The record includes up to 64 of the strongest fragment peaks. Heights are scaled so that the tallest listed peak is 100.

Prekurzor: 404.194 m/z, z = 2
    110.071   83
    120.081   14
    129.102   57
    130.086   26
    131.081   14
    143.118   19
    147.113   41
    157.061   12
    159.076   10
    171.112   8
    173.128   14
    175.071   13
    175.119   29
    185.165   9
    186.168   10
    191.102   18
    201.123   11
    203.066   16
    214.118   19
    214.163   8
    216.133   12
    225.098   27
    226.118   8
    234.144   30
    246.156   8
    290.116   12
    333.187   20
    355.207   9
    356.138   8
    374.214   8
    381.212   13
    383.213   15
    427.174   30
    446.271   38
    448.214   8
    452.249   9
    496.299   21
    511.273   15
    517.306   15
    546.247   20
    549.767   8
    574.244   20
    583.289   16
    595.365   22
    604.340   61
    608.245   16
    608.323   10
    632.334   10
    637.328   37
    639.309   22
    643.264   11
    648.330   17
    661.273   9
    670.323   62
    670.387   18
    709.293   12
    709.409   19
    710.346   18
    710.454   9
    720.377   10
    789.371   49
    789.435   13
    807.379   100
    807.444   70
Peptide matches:
1) HSMAFSK | near certain, 99%
Mods: none
Chemical formula: C35H54N10O10S
Share of listed intensity explained: 43%
From protein: Taperin (Tprn, A2AI08)
Protein positions: 702-708
Taxon: Mus musculus
Measured neutral mass: 806.373 Da
Stretches of unproven order: none
Explained peaks:
147.113	y1 +K
234.144	y2 +S
381.212	y3 +F
452.249	y4 +A
583.289	y5 +M
670.323	y6 +S
225.098	b2 +HS
356.138	b3 +M
427.174	b4 +A
574.244	b5 +F
661.273	b6 +S
129.102	y1-H2O
130.086	y1-NH3
216.133	y2-H2O
643.264	b6-H2O
546.247	a5
807.379	precursor
290.116	internal SMA
110.071	imm. H
120.081	imm. F

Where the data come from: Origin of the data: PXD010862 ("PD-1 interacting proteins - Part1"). Taxonomy: Mus musculus. Experimental condition: material: CD4+ effector T cells; extract: Strep-Tactin affinity purification of PD-1 complexes. For digestion, trypsin was used. Which instrument? Orbitrap Fusion Lumos. Multiply charged fragments may be listed at their singly charged m/z, since the data were charge-deconvoluted.